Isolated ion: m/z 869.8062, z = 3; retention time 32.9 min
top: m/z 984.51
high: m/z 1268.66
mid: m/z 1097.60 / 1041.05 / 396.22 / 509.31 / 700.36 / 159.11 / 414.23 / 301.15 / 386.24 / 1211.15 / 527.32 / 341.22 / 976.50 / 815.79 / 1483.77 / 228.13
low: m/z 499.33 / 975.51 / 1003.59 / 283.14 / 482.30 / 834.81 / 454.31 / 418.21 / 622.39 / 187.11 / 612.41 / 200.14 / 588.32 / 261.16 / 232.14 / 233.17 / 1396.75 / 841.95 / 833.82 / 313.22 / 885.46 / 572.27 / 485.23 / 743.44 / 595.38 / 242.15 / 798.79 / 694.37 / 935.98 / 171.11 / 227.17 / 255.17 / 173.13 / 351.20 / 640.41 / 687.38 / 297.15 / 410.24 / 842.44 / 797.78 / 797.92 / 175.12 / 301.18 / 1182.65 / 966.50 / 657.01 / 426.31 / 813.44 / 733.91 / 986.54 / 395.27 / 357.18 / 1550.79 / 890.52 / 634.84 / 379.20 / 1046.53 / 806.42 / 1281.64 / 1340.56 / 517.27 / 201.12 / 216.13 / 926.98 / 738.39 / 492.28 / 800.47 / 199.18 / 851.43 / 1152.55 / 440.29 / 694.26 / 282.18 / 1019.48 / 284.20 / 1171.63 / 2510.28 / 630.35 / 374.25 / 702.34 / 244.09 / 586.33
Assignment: SVGGILLPTSAQSKPQGGEIVAVGEGR, probability 0.99
Calculated monoisotopic mass: 2606.4028 Da | Matched intensity: 73% | Bonds covered: 22 of 26 | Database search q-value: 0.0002 | Order not shown by the fragments: S1-V2, Q16-G17, G18-E19, G24-E25
Ion assignments: 159.11 a2, 171.11 int(GI), 175.12 y1, 187.11 b2, 199.18 int(IL-28), 216.13 a3, 227.17 int(IL), 228.13 int(GGI), 232.14 y2, 244.09 int(GGE), 283.14 b4-18, 284.20 int(GIL), 301.15 b4, 341.22 int(GGIL), 357.18 int(PTSA), 386.24 a5, 396.22 b5-18, 414.23 b5, 418.21 y4, 485.23 int(PTSAQ), 499.33 a6, 509.31 b6-18, 517.27 y5, 527.32 b6, 572.27 int(PTSAQS), 588.32 y6, 612.41 a7, 622.39 b7-18, 634.84 y13^2, 640.41 b7, 687.38 y7, 797.92 y16-17^2, 800.47 y8, 806.42 y16^2, 841.95 y17^2, 885.46 y18^2, 926.98 y19-18^2, 935.98 y19^2, 975.51 y20-18^2, 984.51 y20^2, 986.54 y10, 1041.05 y21^2, 1097.60 y22^2, 1171.63 y12, 1182.65 y24^2, 1211.15 y25^2, 1268.66 y13, 1396.75 y14, 1483.77 y15

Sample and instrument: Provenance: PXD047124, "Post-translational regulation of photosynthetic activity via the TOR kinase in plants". In terms of species, the sample is from Nicotiana benthamiana. Conditions of this sample: material: leaf. enzyme=trypsin. Fragment spectra were generated by HCD and measured on Q Exactive.